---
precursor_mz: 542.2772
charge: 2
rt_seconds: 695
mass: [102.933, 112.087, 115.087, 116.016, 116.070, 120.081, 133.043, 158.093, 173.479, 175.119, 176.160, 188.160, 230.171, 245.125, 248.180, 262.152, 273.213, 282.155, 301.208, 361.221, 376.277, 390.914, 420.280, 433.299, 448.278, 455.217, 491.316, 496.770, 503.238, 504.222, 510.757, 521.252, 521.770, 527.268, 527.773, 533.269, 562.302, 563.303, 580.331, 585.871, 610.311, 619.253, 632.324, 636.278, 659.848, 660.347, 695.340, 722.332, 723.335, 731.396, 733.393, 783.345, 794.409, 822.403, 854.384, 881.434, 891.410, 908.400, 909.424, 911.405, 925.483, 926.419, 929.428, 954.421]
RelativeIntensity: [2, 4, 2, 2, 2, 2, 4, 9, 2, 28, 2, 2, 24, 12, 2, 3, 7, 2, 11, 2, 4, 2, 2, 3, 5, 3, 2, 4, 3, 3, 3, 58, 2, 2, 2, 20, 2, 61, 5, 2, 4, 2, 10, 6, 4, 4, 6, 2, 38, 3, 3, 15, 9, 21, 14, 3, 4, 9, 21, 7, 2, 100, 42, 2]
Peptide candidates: {"(tmt)-AFDC(cam)VSR": "near certain"}
Modifications: a TMT 6/10/11-plex tag on the N-terminus and carbamidomethylation on C4 | Formula: C43[13C]4H75N12[15N]O14S | Precursor error: +1.5 ppm | Cleavages seen: 6 of 6 | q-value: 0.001 | From protein: NAD(P)-binding domain-containing protein (CHLRE_06g279850v5, A0A2K3DPM9) | Protein positions: 234-240 | Order not fixed by the main ion series: none
Identified fragments: 112.09 imm. R-NH3 | 120.08 imm. F | 133.04 imm. C(cam) | 158.09 y1-NH3 | 175.12 y1 | 230.17 cleaved tag | 245.13 y2-NH3 | 262.15 y2 | 273.21 a1 | 301.21 b1 | 361.22 y3 | 420.28 a2 | 448.28 b2 | 503.24 y4-H2O | 504.22 y4-NH3 | 521.25 y4 | 533.27 p-H2O^2+ | 563.30 b3 | 619.25 y5-NH3 | 636.28 y5 | 695.34 a4 | 723.34 b4 | 783.35 y6 | 794.41 a5 | 822.40 b5

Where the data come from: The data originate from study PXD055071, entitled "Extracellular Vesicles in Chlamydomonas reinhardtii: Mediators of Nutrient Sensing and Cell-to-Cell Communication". organism=Chlamydomonas reinhardtii. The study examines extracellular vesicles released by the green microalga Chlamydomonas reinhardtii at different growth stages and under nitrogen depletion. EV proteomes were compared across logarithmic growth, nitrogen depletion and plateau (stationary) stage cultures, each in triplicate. Cells grown in TAP or nitrogen-free TAP under continuous light at 25 °C; extracellular vesicles isolated from culture medium and proteins analysed by LC-MS/MS on an Orbitrap Fusion. Recorded for this sample: material: extracellular vesicles from culture medium. Proteins were proteolysed with trypsin. The instrument in this experiment was Orbitrap Fusion; ions were fragmented by HCD.